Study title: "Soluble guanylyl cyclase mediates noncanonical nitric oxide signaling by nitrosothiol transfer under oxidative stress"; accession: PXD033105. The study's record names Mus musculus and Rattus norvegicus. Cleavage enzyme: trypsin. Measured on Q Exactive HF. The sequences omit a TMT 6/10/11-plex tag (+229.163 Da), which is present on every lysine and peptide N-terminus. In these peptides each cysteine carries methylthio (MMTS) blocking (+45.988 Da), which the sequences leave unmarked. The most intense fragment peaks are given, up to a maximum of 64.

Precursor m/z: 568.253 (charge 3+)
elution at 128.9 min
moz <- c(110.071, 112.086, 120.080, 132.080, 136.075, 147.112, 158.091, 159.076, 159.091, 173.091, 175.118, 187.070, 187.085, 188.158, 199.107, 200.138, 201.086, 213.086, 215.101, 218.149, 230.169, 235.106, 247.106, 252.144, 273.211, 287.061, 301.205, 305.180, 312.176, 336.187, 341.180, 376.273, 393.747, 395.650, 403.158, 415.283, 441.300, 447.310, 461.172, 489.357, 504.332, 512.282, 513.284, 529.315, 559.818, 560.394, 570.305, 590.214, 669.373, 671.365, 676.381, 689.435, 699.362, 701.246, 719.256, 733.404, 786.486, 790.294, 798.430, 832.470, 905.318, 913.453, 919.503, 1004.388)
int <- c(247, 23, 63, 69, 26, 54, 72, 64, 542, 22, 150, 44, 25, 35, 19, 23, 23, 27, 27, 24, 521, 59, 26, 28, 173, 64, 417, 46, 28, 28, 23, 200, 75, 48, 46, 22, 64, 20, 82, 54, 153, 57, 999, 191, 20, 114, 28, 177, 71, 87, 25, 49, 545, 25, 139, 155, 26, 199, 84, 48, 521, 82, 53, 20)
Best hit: APDWVDAEECHR
ID confidence: secure, 99%
PTMs: only the fixed ones | Monoisotopic mass: 1701.7442 Da | Cleavages seen: 10 of 11 | Precursor neutral mass: 1701.737 Da
Peak identities:
175.118: y1
312.176: y2
461.172: y3
590.214: y4
719.256: y5
790.294: y6
395.650: y6++
905.318: y7
1004.388: y8
301.205: b1
513.284: b3
699.362: b4
798.430: b5
913.453: b6
158.091: y1-NH3
701.246: y5-H2O
273.211: a1
671.365: a4
159.076: int. DA-CO
173.091: int. AE-CO
187.070: int. DA
201.086: int. AE
213.086: int. PD
215.101: int. VD
287.061: int. CH
110.071: H immonium
112.086: R-NH3 immonium
159.091: W immonium
230.169: cleaved tag